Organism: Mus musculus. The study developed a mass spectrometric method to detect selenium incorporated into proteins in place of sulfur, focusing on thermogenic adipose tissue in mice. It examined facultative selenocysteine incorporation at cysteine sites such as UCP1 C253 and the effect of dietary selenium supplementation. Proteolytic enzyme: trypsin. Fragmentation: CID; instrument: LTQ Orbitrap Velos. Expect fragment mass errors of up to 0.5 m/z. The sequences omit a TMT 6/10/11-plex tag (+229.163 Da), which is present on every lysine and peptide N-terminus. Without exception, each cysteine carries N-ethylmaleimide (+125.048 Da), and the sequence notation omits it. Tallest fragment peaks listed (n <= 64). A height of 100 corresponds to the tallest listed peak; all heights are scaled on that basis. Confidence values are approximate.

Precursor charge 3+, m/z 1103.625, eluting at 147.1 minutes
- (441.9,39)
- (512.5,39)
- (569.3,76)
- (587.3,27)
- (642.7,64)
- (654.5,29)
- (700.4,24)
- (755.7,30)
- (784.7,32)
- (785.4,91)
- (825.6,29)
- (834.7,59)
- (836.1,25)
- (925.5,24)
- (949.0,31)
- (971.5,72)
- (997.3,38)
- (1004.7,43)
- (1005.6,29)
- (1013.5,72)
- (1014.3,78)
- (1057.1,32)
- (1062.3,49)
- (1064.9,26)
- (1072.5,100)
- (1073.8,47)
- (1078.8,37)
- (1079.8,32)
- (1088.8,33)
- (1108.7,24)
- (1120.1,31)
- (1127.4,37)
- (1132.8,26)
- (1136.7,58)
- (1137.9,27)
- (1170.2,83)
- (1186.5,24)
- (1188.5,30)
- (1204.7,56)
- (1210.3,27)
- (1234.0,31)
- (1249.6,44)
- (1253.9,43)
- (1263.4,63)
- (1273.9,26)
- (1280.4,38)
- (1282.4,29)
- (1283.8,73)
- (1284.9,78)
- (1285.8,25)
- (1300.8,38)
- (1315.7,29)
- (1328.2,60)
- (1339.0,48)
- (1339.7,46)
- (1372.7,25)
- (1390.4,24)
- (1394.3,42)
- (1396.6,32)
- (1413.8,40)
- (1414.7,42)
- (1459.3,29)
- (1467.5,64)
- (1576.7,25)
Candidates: {"KLPILIFPEGTCINNTSVMMFK": 0.99}
Monoisotopic mass: 3307.8355 Da | Bonds covered: 15 of 21 | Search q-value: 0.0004 | Neutral mass: 3307.853 Da | Residues whose order the peaks leave open: P3-L5, P8-E9, G10-T11, S17-V18, M20-F21
Labelled peaks: y3 = 654.5 | y4 = 785.4 | y6 = 971.5 | y7 = 1072.5 | y8 = 1186.5 | y9 = 1300.8 | y10 = 1413.8 | y15++ = 1013.5 | b1 = 587.3 | b2 = 700.4 | b5++ = 512.5 | b6 = 1136.7 | b7 = 1283.8 | b7++ = 642.7 | b9++ = 755.7 | b11++ = 834.7 | b12++ = 949.0 | b14++ = 1062.3 | b19++ = 1328.2 | b21++ = 1467.5 | b11-H2O++ = 825.6 | a6 = 1108.7 | y10 13C = 1414.7